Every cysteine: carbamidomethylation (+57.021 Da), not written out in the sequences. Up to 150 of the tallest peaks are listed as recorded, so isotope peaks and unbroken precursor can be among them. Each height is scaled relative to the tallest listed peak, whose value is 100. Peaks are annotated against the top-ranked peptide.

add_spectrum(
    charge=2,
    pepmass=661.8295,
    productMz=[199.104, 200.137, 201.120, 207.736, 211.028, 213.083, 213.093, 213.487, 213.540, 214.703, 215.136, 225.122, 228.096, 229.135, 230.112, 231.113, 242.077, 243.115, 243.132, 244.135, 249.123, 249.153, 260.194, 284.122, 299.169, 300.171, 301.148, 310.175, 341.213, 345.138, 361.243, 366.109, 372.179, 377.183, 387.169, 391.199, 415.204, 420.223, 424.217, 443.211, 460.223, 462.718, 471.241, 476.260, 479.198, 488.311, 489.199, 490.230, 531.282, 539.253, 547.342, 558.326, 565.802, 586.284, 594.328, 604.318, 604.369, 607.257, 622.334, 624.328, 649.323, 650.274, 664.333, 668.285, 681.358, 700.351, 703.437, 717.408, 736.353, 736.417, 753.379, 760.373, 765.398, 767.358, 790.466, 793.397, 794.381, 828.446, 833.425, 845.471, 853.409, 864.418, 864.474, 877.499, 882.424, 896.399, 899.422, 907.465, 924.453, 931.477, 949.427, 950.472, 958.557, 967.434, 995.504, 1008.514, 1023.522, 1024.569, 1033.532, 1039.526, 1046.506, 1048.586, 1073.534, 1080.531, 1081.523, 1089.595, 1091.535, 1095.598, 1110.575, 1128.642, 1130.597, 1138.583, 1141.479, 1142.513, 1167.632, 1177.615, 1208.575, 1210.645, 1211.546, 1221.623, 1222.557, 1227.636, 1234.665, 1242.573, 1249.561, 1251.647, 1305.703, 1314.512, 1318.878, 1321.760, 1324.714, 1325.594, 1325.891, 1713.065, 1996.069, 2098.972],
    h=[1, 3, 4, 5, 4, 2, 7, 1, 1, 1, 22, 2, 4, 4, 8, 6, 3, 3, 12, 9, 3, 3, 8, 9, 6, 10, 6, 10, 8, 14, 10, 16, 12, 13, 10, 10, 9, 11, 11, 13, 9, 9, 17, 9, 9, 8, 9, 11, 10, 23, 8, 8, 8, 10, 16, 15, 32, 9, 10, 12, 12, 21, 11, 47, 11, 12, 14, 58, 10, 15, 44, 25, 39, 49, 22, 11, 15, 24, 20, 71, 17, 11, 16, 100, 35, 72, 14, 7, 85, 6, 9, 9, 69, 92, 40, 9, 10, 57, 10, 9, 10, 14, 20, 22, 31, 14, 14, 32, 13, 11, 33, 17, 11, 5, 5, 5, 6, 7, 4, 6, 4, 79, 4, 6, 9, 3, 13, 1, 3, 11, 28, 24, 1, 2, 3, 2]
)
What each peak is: a2+ 215.136 | b2-H2O+ 225.122 | b2+ 243.132 | y2+ 310.175 | y3+ 424.217 | y4+ 539.253 | y5-H2O+ 650.274 | y5+ 668.285 | y6+ 767.358 | y7+ 896.399 | b8+ 899.422 | y8-H2O+ 949.427 | y8+ 967.434 | y9+ 1080.531
Leading candidate: LELAEVEDNYK
Est. probability: 99%
PTMs: none
Molecular formula: C58H91N13O22
Theoretical neutral mass: 1321.6402 Da
Intensity explained: 18%
Cleavages seen: 8 of 10
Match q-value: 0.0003
Observed mass: 1321.644 Da
Order not fixed by the main ion series: L1-E2, Y10-K11

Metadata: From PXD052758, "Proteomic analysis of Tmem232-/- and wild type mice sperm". Sample from Mus musculus. Recorded for this sample: material: sperm from caudal epididymis; time: 8 weeks old; multiplexed genotypes: Tmem232 knockout and wild type. The proteins had been digested by trypsin. These spectra were measured on timsTOF Pro. Note that fragments of known charge are reported as if singly charged.